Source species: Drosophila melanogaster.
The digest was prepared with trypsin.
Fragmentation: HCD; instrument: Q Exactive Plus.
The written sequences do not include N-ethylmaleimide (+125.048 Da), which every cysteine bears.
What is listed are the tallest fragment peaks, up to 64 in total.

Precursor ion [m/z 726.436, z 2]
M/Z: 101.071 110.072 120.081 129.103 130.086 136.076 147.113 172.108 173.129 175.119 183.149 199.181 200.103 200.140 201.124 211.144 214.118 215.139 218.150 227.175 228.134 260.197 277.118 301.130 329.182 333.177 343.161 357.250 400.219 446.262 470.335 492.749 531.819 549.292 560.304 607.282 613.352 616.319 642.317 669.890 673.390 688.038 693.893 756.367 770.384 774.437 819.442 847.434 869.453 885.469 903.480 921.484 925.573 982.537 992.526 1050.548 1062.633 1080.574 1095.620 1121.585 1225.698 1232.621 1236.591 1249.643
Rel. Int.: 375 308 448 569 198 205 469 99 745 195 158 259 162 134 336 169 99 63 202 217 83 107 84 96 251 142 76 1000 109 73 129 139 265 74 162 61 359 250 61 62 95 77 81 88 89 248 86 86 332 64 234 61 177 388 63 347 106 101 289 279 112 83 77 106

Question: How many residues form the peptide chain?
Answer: It has 12 residues.

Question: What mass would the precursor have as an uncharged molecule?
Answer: Computed: 1450.857 Da. Method: (m/z − 1.00728) × 2.

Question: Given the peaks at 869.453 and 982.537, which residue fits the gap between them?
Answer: Observed 113.084, residue mass 113.084, matched to leucine or isoleucine (L/I).

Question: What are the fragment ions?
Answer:
y1 +K	147.113
y2 +L	260.197
y3 +P	357.250
y4 +I	470.335
y8	925.573
y9 +H	1062.633
y9^2	531.819
y10 +Y	1225.698
y10^2	613.352
y11^2 +I	669.890
b2 +LI	227.175
b6	770.384
b7 +V	869.453
b8 +I	982.537
b9 +I	1095.620
y1-H2O	129.103
y1-NH3	130.086
a2	199.181
int(IP-CO)	183.149
int(QV-CO)	200.140
int(IP)	211.144
int(QV)	228.134
int(YH)	301.130
int(DQV)	343.161
immonium Q	101.071
immonium H	110.072
immonium Y	136.076

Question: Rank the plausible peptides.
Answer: LIYHDQVIIPLK 0.99

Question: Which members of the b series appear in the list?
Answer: b2, b6, b7, b8 and b9.

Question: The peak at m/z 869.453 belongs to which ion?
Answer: The signal at m/z 869.453 corresponds to b7, namely the first 7 residues (LIYHDQV), charge 1+.

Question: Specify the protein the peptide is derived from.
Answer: DNA replication licensing factor Mcm6 (Mcm6, Q9V461), residues 775 to 786.